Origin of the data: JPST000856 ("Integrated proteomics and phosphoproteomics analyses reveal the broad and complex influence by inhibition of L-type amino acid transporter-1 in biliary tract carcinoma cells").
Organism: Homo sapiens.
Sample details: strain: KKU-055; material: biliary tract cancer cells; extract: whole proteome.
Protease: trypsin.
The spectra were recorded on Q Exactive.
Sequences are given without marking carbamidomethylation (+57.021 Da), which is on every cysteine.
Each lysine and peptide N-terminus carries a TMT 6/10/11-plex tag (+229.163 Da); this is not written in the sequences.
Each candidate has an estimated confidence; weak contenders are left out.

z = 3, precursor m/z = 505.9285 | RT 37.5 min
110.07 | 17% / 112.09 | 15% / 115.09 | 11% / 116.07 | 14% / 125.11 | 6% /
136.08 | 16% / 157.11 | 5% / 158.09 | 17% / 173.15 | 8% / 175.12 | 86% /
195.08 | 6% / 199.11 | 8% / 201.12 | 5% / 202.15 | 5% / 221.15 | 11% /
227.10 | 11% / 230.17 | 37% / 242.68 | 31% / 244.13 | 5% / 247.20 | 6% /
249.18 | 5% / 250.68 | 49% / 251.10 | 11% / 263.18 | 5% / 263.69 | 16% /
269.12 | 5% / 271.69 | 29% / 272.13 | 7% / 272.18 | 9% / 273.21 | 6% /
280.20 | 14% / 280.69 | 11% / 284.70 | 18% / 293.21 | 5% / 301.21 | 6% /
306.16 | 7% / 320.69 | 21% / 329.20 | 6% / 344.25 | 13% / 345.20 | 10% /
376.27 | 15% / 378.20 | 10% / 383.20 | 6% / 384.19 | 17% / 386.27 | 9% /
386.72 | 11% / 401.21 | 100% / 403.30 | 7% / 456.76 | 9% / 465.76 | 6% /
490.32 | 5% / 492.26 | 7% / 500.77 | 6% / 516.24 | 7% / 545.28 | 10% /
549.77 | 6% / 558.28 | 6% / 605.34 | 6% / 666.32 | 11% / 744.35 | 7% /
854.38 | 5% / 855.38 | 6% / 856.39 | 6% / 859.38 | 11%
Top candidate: RRN(deam)DLDDPER
Posterior probability: 0.98
Chemical formula: C58[13C]4H103N20[15N]O23; Monoisotopic mass: 1514.7640 Da; Error: -0.2 ppm; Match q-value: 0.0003; Protein: Splicing factor 3B subunit 3 (SF3B3, Q15393); Protein's organism: Homo sapiens; Residues the ladder does not order: L5-D6, P8-E9
Fragment ions:
- 112.09: imm(R-NH3)
- 157.11: y1-H2O
- 158.09: y1-NH3
- 175.12: y1
- 199.11: internal PE-CO
- 227.10: internal PE
- 230.17: tag ion
- 263.18: b2-NH3++
- 271.69: b2++
- 272.13: internal RN(deam)
- 320.69: b3-NH3++
- 329.20: b3++
- 378.20: b4-NH3++
- 383.20: y3-H2O
- 384.19: y3-NH3
- 386.27: b1
- 386.72: b4++
- 401.21: y3
- 492.26: b6-NH3++
- 500.77: b6++
- 516.24: y4
- 549.77: b7-NH3++
- 558.28: b7++
- 744.35: y6
- 859.38: y7